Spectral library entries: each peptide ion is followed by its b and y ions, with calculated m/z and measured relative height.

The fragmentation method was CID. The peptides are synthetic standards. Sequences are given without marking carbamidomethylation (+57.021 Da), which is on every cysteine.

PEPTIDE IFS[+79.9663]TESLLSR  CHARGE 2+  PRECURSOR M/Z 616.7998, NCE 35
BEGIN PEAKS
972.4398 [1.000] = y8
560.2578 [0.670] = y9²⁺
575.3511 [0.590] = y5
375.2350 [0.480] = y3
262.1510 [0.370] = y2
261.1598 [0.360] = b2
486.7235 [0.350] = y8²⁺
704.3937 [0.320] = y6
428.1581 [0.280] = b3
805.4414 [0.280] = y7
488.3191 [0.230] = y4
658.2484 [0.130] = b5
1119.5082 [0.070] = y9
858.3645 [0.060] = b7
745.2804 [0.050] = b6
971.4485 [0.050] = b8
529.2058 [0.030] = b4
175.1190 [0.020] = y1
288.1792 [0.020] = y5²⁺
403.2243 [0.020] = y7²⁺
1058.4806 [0.020] = b9
END PEAKS

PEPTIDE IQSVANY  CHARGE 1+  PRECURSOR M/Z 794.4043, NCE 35
BEGIN PEAKS
613.3304 [1.000] = b6
553.2617 [0.640] = y5
499.2875 [0.480] = b5
466.2296 [0.220] = y4
428.2504 [0.210] = b4
367.1612 [0.160] = y3
296.1241 [0.080] = y2
681.3203 [0.080] = y6
242.1499 [0.070] = b2
329.1819 [0.060] = b3
END PEAKS

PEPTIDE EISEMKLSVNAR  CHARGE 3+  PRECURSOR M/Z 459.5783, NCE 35
BEGIN PEAKS
567.8004 [1.000] = y10²⁺
546.2994 [0.750] = y5
394.2429 [0.670] = y7²⁺
360.1990 [0.610] = y3
524.2844 [0.300] = y9²⁺
659.3835 [0.250] = y6
273.6534 [0.220] = y5²⁺
330.1660 [0.110] = b3
243.1339 [0.060] = b2
246.1561 [0.060] = y2
175.1190 [0.040] = y1
416.2177 [0.030] = b7²⁺
180.6031 [0.020] = y3²⁺
624.3425 [0.020] = y11²⁺
END PEAKS

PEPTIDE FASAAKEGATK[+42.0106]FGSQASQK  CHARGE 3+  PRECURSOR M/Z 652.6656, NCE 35
BEGIN PEAKS
869.4420 [1.000] = y17²⁺
705.3566 [0.590] = b7
852.4210 [0.460] = y8
905.4420 [0.360] = b18²⁺
626.3200 [0.330] = y12²⁺
797.8967 [0.290] = b16²⁺
790.4073 [0.180] = y15²⁺
552.7878 [0.170] = b11²⁺
362.2034 [0.160] = y3
562.2908 [0.150] = y10²⁺
426.7141 [0.140] = y8²⁺
841.4127 [0.120] = b17²⁺
433.2405 [0.110] = y4
754.8888 [0.110] = y14²⁺
762.3781 [0.100] = b8
825.9259 [0.100] = y16²⁺
511.7669 [0.090] = y9²⁺
833.4152 [0.090] = b9
219.1128 [0.070] = b2
561.2991 [0.070] = y5
1104.5684 [0.070] = b11
448.2191 [0.050] = b5
934.4629 [0.050] = b10
698.3488 [0.040] = b14²⁺
275.1714 [0.030] = y2
576.3140 [0.030] = b6
597.8093 [0.030] = y11²⁺
690.8413 [0.030] = y13²⁺
306.1448 [0.020] = b3
377.1819 [0.020] = b4
467.7351 [0.020] = b10²⁺
648.3311 [0.020] = y6
1022.5266 [0.020] = y9
1123.5742 [0.020] = y10
417.2112 [0.010] = b9²⁺
END PEAKS